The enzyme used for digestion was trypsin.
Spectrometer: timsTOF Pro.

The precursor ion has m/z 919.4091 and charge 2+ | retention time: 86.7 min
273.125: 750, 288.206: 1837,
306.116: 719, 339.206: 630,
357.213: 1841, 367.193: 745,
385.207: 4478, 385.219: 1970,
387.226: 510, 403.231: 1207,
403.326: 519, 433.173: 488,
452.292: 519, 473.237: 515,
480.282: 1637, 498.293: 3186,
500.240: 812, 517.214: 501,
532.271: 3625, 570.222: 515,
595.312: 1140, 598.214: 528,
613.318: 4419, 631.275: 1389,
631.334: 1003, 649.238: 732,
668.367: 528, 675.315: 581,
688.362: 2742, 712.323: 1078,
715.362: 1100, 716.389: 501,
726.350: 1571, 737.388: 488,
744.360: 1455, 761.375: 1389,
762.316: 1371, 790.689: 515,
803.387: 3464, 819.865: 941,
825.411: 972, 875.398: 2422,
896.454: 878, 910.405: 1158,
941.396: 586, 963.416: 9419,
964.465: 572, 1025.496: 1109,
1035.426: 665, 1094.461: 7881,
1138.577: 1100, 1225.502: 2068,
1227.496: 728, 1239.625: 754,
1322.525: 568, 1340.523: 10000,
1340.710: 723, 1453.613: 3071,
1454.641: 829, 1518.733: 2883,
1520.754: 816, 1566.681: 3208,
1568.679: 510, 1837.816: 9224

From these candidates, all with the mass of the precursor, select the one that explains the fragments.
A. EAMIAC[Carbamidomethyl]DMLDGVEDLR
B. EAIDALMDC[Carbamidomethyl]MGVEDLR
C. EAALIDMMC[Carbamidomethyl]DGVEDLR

It's C: EAALIDMMC[Carbamidomethyl]DGVEDLR. Matched b and y ions: 7 for A, 10 for B and 18 for C.

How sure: secure
Identified fragments: y2 = 288.206 | a4 = 357.213 | b4-H2O = 367.193 | b4 = 385.207 | y3-H2O = 385.219 | y3 = 403.231 | b5-H2O = 480.282 | b5 = 498.293 | y4 = 532.271 | b6-H2O = 595.312 | b6 = 613.318 | y5 = 631.334 | y6 = 688.362 | b7-H2O = 726.350 | b7 = 744.360 | y7 = 803.387 | b8 = 875.398 | p-H2O(2+) = 910.405 | y8 = 963.416 | b9 = 1035.426 | y9 = 1094.461 | y10 = 1225.502 | y11-H2O = 1322.525 | y11 = 1340.523 | y12 = 1453.613 | y13 = 1566.681 | p = 1837.816